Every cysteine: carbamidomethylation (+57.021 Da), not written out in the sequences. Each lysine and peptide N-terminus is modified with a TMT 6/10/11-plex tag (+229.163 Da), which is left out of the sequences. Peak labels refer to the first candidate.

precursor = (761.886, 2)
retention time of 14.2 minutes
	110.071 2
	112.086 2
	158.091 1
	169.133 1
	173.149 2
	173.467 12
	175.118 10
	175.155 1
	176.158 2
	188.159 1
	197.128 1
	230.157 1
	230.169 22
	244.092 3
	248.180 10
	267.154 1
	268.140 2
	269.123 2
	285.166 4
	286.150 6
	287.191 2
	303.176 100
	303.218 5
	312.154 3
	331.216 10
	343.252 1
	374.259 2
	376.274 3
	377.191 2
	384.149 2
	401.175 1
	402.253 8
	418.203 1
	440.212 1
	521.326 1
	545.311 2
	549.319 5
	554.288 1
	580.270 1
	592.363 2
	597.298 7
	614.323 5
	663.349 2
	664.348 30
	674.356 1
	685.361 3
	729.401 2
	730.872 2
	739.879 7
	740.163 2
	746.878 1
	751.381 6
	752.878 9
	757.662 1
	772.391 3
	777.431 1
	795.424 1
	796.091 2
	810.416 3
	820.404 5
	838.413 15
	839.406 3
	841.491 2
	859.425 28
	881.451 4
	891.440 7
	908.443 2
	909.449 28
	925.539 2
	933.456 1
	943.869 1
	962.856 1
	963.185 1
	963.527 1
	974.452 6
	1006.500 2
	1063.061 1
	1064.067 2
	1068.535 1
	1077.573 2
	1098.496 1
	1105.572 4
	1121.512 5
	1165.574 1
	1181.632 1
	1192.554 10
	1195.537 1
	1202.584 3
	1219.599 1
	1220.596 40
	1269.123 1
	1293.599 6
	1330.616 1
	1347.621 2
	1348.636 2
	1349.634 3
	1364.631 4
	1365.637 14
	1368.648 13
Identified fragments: 175.118 y1; 303.176 y2; 418.203 y3; 614.323 y5; 685.361 y6; 772.391 y7; 859.425 y8; 974.452 y9; 1121.512 y10; 1192.554 y11; 331.216 b1; 402.253 b2; 549.319 b3; 664.348 b4; 751.381 b5; 838.413 b6; 909.449 b7; 1006.500 b8; 1105.572 b9; 1220.596 b10; 158.091 y1-NH3; 285.166 y2-H2O; 286.150 y2-NH3; 401.175 y3-NH3; 597.298 y5-NH3; 820.404 b6-H2O; 891.440 b7-H2O; 1202.584 b10-H2O; 303.218 a1; 374.259 a2; 521.326 a3; 810.416 a6; 881.451 a7; 1077.573 a9; 752.878 precursor-H2O²⁺; 169.133 int(PV-CO); 197.128 int(PV); 244.092 int(DQ); 312.154 int(PVD); 440.212 int(PVDQ); 112.086 imm. R-NH3; 230.169 whole tag
Putative IDs:
* TAFDSSAPVDQR | very high, 99%
Molecular formula: C62[13C]4H104N17[15N]O23 | Bonds covered: 11 of 11 | Residues the ladder does not order: none

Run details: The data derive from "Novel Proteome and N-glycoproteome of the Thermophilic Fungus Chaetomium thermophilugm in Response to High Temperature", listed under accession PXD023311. The material is from Thermochaetoides thermophila. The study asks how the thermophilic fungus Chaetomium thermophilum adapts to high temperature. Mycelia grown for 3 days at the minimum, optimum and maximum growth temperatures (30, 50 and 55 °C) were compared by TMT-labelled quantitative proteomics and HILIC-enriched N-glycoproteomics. Conditions of this sample: strain: CGMCC 3.17990; material: mycelium; medium: CCM medium; time: 3 days growth; temperature: 30, 50 and 55 °C mixed in one TMT set; fraction: 8. enzyme=trypsin. MS2 spectra: HCD, acquired on Q Exactive Plus.